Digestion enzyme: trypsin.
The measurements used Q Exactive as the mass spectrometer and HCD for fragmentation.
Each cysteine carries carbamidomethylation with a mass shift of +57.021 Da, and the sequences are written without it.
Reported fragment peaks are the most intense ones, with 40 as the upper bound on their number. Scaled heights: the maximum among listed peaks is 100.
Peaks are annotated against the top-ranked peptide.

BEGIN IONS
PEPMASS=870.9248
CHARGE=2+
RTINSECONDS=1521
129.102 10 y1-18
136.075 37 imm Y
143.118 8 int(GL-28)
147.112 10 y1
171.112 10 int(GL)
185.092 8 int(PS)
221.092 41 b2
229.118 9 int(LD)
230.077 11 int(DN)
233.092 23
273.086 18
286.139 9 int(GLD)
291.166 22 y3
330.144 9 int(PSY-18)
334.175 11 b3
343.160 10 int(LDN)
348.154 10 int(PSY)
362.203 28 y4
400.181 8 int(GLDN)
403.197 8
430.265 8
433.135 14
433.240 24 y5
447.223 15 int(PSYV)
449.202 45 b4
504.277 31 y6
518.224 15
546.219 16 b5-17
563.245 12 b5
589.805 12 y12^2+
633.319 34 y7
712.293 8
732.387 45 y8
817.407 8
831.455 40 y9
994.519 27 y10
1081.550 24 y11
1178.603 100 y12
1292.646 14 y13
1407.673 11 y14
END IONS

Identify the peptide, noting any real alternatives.
1. YGLDNPSYVVEAAAGSK - almost certain

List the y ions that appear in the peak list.
y1, y3, y4, y5, y6, y7, y8, y9, y10, y11, y12, y13 and y14.

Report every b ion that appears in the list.
b2, b3, b4 and b5.

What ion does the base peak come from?
m/z 1178.603 is due to y12, that is, the last 12 residues (PSYVVEAAAGSK), charge 1+.

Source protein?
DUF4340 domain-containing protein (Cthe_2709, A3DIX9, Acetivibrio thermocellus), residues 251 to 267.